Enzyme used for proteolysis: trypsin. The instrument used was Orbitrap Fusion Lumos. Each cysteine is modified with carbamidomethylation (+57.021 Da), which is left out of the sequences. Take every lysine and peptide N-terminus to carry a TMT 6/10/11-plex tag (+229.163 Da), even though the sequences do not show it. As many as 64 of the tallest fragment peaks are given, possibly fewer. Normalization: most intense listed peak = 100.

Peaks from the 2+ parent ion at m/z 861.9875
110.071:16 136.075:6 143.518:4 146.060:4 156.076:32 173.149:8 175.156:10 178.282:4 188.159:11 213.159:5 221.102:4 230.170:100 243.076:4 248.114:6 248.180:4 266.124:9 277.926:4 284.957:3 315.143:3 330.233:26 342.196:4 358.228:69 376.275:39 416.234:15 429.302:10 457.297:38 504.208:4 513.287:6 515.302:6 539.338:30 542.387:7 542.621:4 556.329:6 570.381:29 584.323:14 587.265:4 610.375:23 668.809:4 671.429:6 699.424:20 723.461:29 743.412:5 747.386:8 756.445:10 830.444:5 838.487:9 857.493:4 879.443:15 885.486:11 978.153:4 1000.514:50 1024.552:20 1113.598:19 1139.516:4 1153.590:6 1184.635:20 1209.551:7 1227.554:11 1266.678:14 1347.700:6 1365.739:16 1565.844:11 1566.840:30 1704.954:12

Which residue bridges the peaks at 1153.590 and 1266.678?
The match is leucine or isoleucine (L/I): gap 113.088, residue mass 113.084.

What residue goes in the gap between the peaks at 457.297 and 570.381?
Between the peaks lies a gap of 113.084, matching leucine or isoleucine (L/I), for which the residue mass is 113.084.

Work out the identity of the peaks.
376.28 y1
539.34 y2
610.38 y3
723.46 y4
838.49 y5
1024.55 y7
1153.59 y8
1266.68 y9
1365.74 y10
358.23 b1
457.30 b2
570.38 b3
699.42 b4
756.45 b5
885.49 b6
1000.51 b7
1113.60 b8
1184.64 b9
1347.70 b10
330.23 a1
429.30 a2
542.39 a3
671.43 a4
857.49 a6
213.16 VL internal
136.08 imm. Y
230.17 whole tag

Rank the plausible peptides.
QVLEGEDIAYK
Estimated confidence: firm, 99%

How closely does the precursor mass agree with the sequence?
Computed m/z 861.9875, giving -0.1 ppm error.

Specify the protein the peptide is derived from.
Lamin-B2 (Lmnb2, P21619), residues 482 to 492.